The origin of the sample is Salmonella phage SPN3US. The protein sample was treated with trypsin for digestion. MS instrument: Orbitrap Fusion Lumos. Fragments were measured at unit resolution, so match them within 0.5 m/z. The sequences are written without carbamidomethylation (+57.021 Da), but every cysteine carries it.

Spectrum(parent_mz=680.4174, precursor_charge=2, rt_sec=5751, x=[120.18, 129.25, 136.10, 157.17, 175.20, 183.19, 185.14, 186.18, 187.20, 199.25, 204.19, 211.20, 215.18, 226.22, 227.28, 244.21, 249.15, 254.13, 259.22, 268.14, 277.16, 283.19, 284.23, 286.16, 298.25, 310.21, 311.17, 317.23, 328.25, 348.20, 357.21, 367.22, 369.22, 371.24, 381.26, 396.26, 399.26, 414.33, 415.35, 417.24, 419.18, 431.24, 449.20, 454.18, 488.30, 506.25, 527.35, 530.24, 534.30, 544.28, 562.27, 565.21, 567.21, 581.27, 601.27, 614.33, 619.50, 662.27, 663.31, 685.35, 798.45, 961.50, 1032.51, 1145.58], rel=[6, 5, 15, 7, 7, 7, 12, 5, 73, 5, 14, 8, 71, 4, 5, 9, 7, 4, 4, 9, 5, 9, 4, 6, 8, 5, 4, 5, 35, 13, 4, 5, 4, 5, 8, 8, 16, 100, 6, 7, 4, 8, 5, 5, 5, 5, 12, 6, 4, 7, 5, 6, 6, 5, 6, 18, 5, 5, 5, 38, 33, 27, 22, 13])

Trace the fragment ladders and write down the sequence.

Precursor record: m/z 680.4174 | charge 2+ | neutral mass 1358.820 Da.

y ions in order from the C-terminus, measured from water plus a proton (19.018):
y2 204.19: +185.17 = a gap that fits A + N, or G + K/Q (order open)
y3 317.23: +113.04 = L/I
y4 414.33: +97.10 = P
y5 527.35: +113.02 = L/I
y6 614.33: +86.98 = S
y7 685.35: +71.02 = A
y8 798.45: +113.10 = L/I
y9 961.50: +163.05 = Y
y10 1032.51: +71.01 = A
y11 1145.58: +113.07 = L/I
Taking the last y ion from MH+ leaves 214.25 = a gap that fits D + V, or L/I + T (order open)

The b series is read from the N-terminus and starts from a proton (1.007):
b2 215.18: +214.17 = a gap that fits D + V, or L/I + T (order open)
b3 328.25: +113.07 = L/I
b4 399.26: +71.01 = A
b5 562.27: +163.01 = Y

Sequence with mass gaps: [214.17]LAYLASLPL[185.17]. L is written for L/I.

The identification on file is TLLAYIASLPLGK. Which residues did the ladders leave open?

The gap of 214.17 is TL, calculated 214.132.
The gap of 185.17 is GK, calculated 185.116.
Calculated mass 1358.817 Da; observed 1358.820 Da.

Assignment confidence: confident, 99%
Marked peaks: 414.33 = y4; 187.20 = a2; 215.18 = b2; 685.35 = y7; 328.25 = b3; 798.45 = y8; 961.50 = y9; 1032.51 = y10; 614.33 = y6; 399.26 = b4; 136.10 = imm Y; 204.19 = y2; 1145.58 = y11; 527.35 = y5; 396.26 = y4-H2O; 381.26 = b4-H2O; 544.28 = b5-H2O; 415.35 = y4 iso1; 562.27 = b5; 371.24 = a4; 310.21 = b3-H2O; 317.23 = y3; 534.30 = a5